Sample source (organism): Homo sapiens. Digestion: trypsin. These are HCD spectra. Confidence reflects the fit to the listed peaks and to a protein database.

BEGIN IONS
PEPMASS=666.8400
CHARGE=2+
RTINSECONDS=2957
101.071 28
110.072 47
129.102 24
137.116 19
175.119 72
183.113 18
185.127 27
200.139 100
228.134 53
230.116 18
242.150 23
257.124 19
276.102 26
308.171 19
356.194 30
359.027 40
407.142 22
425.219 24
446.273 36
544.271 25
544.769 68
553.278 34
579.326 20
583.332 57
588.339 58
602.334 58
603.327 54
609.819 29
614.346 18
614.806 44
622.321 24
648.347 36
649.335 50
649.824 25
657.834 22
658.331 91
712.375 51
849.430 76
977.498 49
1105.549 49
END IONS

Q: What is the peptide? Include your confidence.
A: NLQQHEHSALR - 99%

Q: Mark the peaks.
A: 101.071 [immonium Q]; 110.072 [immonium H]; 175.119 [y1+]; 185.127 [internal-AL]; 200.139 [a2+]; 228.134 [b2+]; 242.150 [internal-LQ]; 257.124 [internal-QQ]; 356.194 [b3+]; 425.219 [y7++]; 446.273 [y4+]; 544.271 [y9-H2O++]; 544.769 [y9-NH3++]; 553.278 [y9++]; 583.332 [y5+]; 609.819 [y10++]; 657.834 [p-H2O++]; 658.331 [p-NH3++]; 712.375 [y6+]; 849.430 [y7+]; 977.498 [y8+]; 1105.549 [y9+]